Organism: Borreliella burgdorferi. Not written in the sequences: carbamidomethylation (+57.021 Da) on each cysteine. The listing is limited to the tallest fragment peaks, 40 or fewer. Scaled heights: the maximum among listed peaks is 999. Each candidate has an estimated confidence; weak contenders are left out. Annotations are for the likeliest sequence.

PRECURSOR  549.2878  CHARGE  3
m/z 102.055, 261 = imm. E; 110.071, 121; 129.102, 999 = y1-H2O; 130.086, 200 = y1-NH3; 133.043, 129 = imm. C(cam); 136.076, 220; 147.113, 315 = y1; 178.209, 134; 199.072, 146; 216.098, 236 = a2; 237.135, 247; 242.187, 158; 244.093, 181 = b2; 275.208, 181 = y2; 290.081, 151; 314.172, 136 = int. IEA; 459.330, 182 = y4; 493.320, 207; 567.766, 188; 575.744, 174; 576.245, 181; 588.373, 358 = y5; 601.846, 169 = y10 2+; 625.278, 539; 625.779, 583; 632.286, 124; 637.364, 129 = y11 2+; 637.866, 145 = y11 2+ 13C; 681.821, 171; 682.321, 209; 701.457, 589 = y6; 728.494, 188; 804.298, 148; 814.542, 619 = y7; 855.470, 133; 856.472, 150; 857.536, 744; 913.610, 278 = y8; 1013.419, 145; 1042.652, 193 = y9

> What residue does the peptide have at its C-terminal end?
K, lysine.

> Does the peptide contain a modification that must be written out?
No, none to report.

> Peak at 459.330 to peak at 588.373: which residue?
The step is 129.043; glutamate (E) has residue mass 129.043 and matches it.

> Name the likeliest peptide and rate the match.
NEEACEVIIEAIKK (0.99)

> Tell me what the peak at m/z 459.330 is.
Identity of m/z 459.330: y4 - the last 4 residues (AIKK), charge 1+.

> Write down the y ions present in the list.
y1, y2, y4, y5, y6, y7, y8, y9, y10 and y11.

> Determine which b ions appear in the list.
b2.